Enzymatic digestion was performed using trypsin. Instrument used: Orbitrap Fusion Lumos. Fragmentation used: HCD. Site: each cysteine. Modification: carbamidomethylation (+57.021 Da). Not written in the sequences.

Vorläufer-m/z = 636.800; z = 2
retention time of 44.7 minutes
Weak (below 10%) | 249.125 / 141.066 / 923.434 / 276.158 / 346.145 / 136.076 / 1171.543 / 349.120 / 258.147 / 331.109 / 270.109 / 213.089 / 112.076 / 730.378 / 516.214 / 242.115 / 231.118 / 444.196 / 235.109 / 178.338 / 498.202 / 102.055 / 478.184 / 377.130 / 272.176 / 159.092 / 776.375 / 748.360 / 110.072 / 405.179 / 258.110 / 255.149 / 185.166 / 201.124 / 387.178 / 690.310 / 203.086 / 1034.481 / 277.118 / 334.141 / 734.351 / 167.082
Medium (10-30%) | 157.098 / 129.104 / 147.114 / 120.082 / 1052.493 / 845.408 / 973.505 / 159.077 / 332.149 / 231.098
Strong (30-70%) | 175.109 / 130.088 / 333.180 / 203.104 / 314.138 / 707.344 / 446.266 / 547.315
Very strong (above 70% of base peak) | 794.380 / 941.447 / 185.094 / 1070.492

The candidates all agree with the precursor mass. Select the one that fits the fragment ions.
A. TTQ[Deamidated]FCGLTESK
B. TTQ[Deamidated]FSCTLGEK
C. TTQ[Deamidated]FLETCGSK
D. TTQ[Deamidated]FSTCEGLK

Selected: B, TTQ[Deamidated]FSCTLGEK. Number of matched b and y ions: 7 for A, 12 for B, 7 for C and 9 for D.

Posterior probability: 0.99
Annotation:
| m/z | ion |
|---|---|
| 102.06 | imm(E) |
| 120.08 | imm(F) |
| 129.10 | y1-H2O+ |
| 130.09 | y1-NH3+ |
| 147.11 | y1+ |
| 175.11 | a2+ |
| 185.09 | b2-H2O+ |
| 203.10 | b2+ |
| 213.09 | int TQ[Deamidated]-H2O |
| 231.10 | int TQ[Deamidated] |
| 235.11 | int FS |
| 258.15 | y2-H2O+ |
| 276.16 | y2+ |
| 314.14 | b3-H2O+ |
| 331.11 | int SCT-H2O |
| 332.15 | b3+ |
| 333.18 | y3+ |
| 349.12 | int SCT |
| 446.27 | y4+ |
| 547.32 | y5+ |
| 707.34 | y6+ |
| 776.38 | y7-H2O+ |
| 794.38 | y7+ |
| 923.43 | y8-H2O+ |
| 941.45 | y8+ |
| 1070.49 | y9+ |
| 1171.54 | y10+ |